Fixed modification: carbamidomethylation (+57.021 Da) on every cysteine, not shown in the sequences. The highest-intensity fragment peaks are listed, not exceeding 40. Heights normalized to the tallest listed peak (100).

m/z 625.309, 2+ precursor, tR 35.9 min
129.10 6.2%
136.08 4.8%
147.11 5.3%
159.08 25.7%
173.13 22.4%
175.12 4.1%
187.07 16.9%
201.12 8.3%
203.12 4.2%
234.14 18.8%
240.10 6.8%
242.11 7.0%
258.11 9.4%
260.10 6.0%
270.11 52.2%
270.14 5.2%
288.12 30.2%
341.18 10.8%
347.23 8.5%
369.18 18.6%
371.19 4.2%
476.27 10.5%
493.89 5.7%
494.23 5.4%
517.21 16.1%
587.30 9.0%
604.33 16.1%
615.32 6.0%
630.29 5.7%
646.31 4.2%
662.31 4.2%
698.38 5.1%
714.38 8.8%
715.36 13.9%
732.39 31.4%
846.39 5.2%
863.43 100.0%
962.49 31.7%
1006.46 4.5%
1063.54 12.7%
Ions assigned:
y1: 147.11
y2: 234.14
y3: 347.23
y4: 476.27
y5: 604.33
y6: 732.39
y7: 863.43
y8: 962.49
y9: 1063.54
b2: 187.07
b3: 288.12
y1-H2O: 129.10
y5-NH3: 587.30
y6-H2O: 714.38
y6-NH3: 715.36
y7-NH3: 846.39
b3-H2O: 270.11
b4-H2O: 369.18
a2: 159.08
internal TV-CO: 173.13
internal TV: 201.12
internal QE-H2O: 240.10
internal QE: 258.11
internal MQ: 260.10
internal MQQE: 517.21
Best match: DATVMQQEISK
Estimated probability: 99%
Monoisotopic mass: 1248.6020 Da
Explained intensity: 86%
Bonds covered: 9 of 10
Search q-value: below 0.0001
Species: Toxoplasma gondii
Precursor neutral mass: 1248.603 Da
Order not shown by the fragments: D1-A2

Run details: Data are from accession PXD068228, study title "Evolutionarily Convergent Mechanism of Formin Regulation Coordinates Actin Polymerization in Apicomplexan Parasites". Organism: Toxoplasma gondii ME49. Experimental condition: strain: ME49; extract: in-gel tryptic digest. Protease used: trypsin. The instrument in this experiment was Orbitrap Eclipse.